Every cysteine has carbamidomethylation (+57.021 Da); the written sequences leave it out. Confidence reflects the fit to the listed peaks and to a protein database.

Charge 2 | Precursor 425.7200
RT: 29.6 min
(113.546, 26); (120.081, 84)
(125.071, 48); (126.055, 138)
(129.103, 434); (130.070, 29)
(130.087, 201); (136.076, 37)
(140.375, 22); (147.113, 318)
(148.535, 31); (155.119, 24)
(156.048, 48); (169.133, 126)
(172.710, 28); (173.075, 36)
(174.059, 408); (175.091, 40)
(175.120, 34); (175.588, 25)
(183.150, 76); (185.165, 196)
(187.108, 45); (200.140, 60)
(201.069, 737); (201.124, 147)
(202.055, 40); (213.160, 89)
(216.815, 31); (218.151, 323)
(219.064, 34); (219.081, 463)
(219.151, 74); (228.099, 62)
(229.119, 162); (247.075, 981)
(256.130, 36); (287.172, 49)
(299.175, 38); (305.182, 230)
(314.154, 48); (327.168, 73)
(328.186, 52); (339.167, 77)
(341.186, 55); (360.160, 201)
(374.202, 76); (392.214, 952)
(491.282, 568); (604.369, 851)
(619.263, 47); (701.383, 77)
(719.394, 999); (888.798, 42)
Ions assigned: 147.113 -> y(1), 218.151 -> y(2), 305.182 -> y(3), 392.214 -> y(4), 491.282 -> y(5), 604.369 -> y(6), 719.394 -> y(7), 247.075 -> b(2), 360.160 -> b(3), 129.103 -> y(1)-H2O, 130.087 -> y(1)-NH3, 200.140 -> y(2)-H2O, 201.124 -> y(2)-NH3, 287.172 -> y(3)-H2O, 374.202 -> y(4)-H2O, 701.383 -> y(7)-H2O, 219.081 -> a(2), 185.165 -> internal LV-CO, 187.108 -> internal VS, 213.160 -> internal LV, 229.119 -> internal DL, 328.186 -> internal DLV
Match: MDLVSSAK
Assignment confidence: very strong
Modified residues: none; Formula: C35H63N9O13S; Monoisotopic mass: 849.4266 Da; Precursor error: -1.4 ppm; Organism: Homo sapiens; Precursor neutral mass: 849.425 Da; Order not shown by the fragments: none

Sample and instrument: The sample derives from Homo sapiens. Which fragmentation method? HCD.